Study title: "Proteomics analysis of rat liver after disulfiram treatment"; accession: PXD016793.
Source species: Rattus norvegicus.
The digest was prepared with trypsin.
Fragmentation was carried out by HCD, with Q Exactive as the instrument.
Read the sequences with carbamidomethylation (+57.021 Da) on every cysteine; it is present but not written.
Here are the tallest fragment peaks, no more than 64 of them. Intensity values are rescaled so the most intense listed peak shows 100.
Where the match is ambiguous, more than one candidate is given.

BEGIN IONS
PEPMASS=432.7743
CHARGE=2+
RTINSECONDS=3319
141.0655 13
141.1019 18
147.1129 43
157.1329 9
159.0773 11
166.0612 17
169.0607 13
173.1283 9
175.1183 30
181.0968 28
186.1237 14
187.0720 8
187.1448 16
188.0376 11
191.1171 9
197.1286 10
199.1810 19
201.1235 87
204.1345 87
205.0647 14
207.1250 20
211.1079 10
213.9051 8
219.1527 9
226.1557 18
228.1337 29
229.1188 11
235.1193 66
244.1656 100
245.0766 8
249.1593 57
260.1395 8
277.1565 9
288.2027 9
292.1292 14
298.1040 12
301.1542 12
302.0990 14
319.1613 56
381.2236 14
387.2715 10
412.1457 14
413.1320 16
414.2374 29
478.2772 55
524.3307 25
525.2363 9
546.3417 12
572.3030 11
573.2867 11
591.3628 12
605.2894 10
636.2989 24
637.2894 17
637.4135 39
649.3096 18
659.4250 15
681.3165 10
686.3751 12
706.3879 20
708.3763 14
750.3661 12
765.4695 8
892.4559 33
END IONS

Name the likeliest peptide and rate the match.
VQLHVLR (confidence 99%)

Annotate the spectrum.
175.1183: y1; 211.1079: b2-NH3; 228.1337: b2; 288.2027: y2; 387.2715: y3; 478.2772: b4; 524.3307: y4; 637.4135: y5; 765.4695: y6
Apparently also in the isolation window: IYQGEDLPHPK (3+, m/z 432.89): 147.1129: y1; 244.1656: y2; 277.1565: b2; 381.2236: y3; 591.3628: y5; 706.3879: y6; 892.4559: y8